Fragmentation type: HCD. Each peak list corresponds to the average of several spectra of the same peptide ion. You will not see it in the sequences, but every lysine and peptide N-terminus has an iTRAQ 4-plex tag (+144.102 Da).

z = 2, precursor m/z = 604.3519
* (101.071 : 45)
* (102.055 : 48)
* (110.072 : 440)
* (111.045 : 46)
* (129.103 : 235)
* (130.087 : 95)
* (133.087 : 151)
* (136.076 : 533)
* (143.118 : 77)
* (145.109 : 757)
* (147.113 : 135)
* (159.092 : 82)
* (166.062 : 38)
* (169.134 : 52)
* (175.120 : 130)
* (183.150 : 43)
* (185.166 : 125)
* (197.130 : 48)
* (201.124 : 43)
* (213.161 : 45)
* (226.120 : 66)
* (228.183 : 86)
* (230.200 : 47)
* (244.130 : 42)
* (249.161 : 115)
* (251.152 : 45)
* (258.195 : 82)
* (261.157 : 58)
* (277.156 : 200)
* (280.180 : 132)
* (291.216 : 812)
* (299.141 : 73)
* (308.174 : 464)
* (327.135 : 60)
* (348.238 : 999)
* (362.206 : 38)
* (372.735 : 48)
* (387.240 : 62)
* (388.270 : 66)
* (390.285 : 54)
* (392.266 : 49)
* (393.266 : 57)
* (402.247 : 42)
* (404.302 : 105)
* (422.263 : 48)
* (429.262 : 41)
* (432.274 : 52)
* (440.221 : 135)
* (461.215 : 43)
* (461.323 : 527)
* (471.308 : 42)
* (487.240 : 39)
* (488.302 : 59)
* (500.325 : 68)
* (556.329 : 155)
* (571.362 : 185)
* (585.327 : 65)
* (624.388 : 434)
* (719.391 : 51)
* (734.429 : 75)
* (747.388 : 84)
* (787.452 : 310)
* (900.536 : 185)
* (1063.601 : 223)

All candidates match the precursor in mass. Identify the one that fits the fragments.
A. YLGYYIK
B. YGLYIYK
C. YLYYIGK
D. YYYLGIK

The answer is C. Matched ions (b and y): 5 for A, 4 for B, 8 for C and 6 for D.

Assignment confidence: 99%
Fragment ions: 136.076: imm. Y | 145.109: whole tag | 249.161: int LY-CO | 277.156: int LY | 280.180: a1 | 291.216: y1 | 299.141: int YY-CO | 308.174: b1 | 327.135: int YY | 348.238: y2 | 393.266: a2 | 440.221: int LYY | 461.323: y3 | 556.329: a3 | 624.388: y4 | 719.391: a4 | 747.388: b4 | 787.452: y5 | 900.536: y6